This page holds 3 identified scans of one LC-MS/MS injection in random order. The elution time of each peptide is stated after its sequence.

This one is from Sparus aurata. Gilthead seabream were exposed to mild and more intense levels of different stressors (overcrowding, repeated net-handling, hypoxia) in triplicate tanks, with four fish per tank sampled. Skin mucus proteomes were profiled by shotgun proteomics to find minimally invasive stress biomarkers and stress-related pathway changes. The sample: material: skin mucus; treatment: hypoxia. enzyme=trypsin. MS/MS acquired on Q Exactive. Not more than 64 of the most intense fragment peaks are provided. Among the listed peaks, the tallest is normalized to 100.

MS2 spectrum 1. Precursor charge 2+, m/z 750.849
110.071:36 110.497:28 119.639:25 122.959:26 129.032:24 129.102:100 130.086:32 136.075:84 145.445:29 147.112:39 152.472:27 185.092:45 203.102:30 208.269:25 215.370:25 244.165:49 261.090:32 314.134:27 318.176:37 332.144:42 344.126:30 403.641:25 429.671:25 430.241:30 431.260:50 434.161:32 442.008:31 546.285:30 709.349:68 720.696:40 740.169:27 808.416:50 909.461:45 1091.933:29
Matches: {"TTEMETVYDLGNK": 0.99}
Assignments:
110.071 36 unknown
110.497 28 unknown
119.639 25 unknown
122.959 26 unknown
129.032 24 unknown
129.102 100 y1-H2O
130.086 32 y1-NH3
136.075 84 imm(Y)
145.445 29 unknown
147.112 39 y1
152.472 27 unknown
185.092 45 b2-H2O
203.102 30 b2
208.269 25 unknown
215.370 25 unknown
244.165 49 unknown
261.090 32 int EM
314.134 27 b3-H2O
318.176 37 y3
332.144 42 b3
344.126 30 unknown
403.641 25 unknown
429.671 25 unknown
430.241 30 unknown
431.260 50 y4
434.161 32 unknown
442.008 31 unknown
546.285 30 y5
709.349 68 y6
720.696 40 unknown
740.169 27 unknown
808.416 50 y7
909.461 45 y8
1091.933 29 unknown
Recorded at 70.3 min

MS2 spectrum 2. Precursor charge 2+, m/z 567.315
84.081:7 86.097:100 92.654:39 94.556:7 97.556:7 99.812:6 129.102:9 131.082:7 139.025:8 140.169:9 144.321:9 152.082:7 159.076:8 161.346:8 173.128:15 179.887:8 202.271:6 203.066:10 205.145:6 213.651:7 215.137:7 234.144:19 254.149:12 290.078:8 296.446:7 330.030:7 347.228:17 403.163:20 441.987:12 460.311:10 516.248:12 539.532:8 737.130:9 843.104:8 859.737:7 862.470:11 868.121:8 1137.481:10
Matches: {"ASIC(cam)EILISK": 0.99}
Assignments:
84.081 7 imm(K-NH3)
86.097 100 imm(L/I)
92.654 39 unknown
94.556 7 unknown
97.556 7 unknown
99.812 6 unknown
129.102 9 y1-H2O
131.082 7 a2
139.025 8 unknown
140.169 9 unknown
144.321 9 unknown
152.082 7 unknown
159.076 8 b2
161.346 8 unknown
173.128 15 unknown
179.887 8 unknown
202.271 6 unknown
203.066 10 unknown
205.145 6 unknown
213.651 7 unknown
215.137 7 unknown
234.144 19 y2
254.149 12 b3-H2O
290.078 8 unknown
296.446 7 unknown
330.030 7 unknown
347.228 17 y3
403.163 20 int IC(cam)E
441.987 12 unknown
460.311 10 y4
516.248 12 int IC(cam)EI
539.532 8 unknown
737.130 9 unknown
843.104 8 unknown
859.737 7 unknown
862.470 11 y7
868.121 8 unknown
1137.481 10 unknown
Recorded at 82.2 min

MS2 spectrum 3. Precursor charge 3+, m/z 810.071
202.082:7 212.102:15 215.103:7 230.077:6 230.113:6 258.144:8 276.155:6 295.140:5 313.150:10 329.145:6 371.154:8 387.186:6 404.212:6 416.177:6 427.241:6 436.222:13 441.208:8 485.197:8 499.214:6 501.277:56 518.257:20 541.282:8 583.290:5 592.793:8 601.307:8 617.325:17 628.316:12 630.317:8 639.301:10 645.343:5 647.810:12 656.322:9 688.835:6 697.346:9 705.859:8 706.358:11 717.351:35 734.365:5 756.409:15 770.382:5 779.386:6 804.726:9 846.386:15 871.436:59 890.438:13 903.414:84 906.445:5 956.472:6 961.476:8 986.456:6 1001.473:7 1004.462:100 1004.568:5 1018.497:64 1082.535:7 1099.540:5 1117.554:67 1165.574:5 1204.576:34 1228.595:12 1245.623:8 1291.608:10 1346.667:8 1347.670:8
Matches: {"RAAQNSKDPNTQVGAC(cam)IVNQEK": 0.99}
Assignments:
202.082 7 int NS
212.102 15 int PN
215.103 7 unknown
230.077 6 unknown
230.113 6 int TQ
258.144 8 y2-H2O
276.155 6 y2
295.140 5 int PNT-H2O
313.150 10 int PNT
329.145 6 unknown
371.154 8 unknown
387.186 6 y3-NH3
404.212 6 y3
416.177 6 unknown
427.241 6 b4
436.222 13 b8(2+)
441.208 8 int PNTQ
485.197 8 unknown
499.214 6 unknown
501.277 56 unknown
518.257 20 y4
541.282 8 b5
583.290 5 b11-H2O(2+)
592.793 8 unknown
601.307 8 unknown
617.325 17 y5
628.316 12 b6
630.317 8 unknown
639.301 10 unknown
645.343 5 unknown
647.810 12 b12-NH3(2+)
656.322 9 b12(2+)
688.835 6 unknown
697.346 9 b13-NH3(2+)
705.859 8 b13(2+)
706.358 11 b13(2+) isotope
717.351 35 unknown
734.365 5 b14(2+)
756.409 15 b7
770.382 5 y14-H2O(2+)
779.386 6 y14(2+)
804.726 9 unknown
846.386 15 unknown
871.436 59 b8
890.438 13 y7
903.414 84 unknown
906.445 5 b17(2+)
956.472 6 unknown
961.476 8 y8
986.456 6 unknown
1001.473 7 unknown
1004.462 100 unknown
1004.568 5 unknown
1018.497 64 y9
1082.535 7 b10
1099.540 5 unknown
1117.554 67 unknown
1165.574 5 b11-H2O
1204.576 34 unknown
1228.595 12 y11-NH3
1245.623 8 y11
1291.608 10 unknown
1346.667 8 y12
1347.670 8 y12 isotope
Probably mixed in: VDNSSLTGESEPQTR (2+, m/z 810.38): b2 215.103, b3 329.145, b4 416.177, y4 501.277, y5 630.317, y6 717.351, y8 903.414, y9 1004.462, y10 1117.554, y11 1204.576, y12 1291.608
Recorded at 28.0 min